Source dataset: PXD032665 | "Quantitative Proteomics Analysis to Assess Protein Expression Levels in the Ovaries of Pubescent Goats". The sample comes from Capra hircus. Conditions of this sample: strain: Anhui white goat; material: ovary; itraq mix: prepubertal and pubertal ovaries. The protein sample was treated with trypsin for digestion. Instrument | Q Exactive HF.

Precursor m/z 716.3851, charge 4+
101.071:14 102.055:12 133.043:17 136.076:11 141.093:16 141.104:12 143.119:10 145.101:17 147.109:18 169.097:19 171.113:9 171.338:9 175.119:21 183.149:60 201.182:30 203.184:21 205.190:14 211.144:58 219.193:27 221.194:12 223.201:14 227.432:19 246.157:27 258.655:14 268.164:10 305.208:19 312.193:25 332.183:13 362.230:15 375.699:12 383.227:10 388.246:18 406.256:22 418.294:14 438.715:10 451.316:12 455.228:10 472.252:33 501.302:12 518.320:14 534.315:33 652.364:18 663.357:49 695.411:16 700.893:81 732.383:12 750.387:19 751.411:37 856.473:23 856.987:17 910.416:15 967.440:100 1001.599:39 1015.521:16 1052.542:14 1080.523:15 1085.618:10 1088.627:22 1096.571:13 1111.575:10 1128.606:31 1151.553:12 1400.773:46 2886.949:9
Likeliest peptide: (itraq8)-TQESC(cam)GIAPLTPSQSPK(itraq8)PEAR [99%]
Calculated mass: 2861.5167 Da
Precursor error: -1.9 ppm
Species: Capra hircus
Assigned peaks: 175.119: y1 | 246.157: y2 | 472.252: y4 | 1001.599: y6 | 501.302: y6^2 | 1088.627: y7 | 652.364: y9^2 | 1400.773: y10 | 700.893: y10^2 | 751.411: y11^2 | 856.473: y13^2 | 406.256: b1 | 534.315: b2 | 663.357: b3 | 750.387: b4 | 910.416: b5 | 967.440: b6 | 1080.523: b7 | 1151.553: b8 | 455.228: y4-17 | 732.383: b4-18 | 169.097: int AP | 171.113: int GI | 183.149: int PL-28 | 211.144: int PL | 383.227: int APLT | 101.071: Q immonium | 102.055: E immonium | 133.043: C(cam) immonium | 305.208: cleaved tag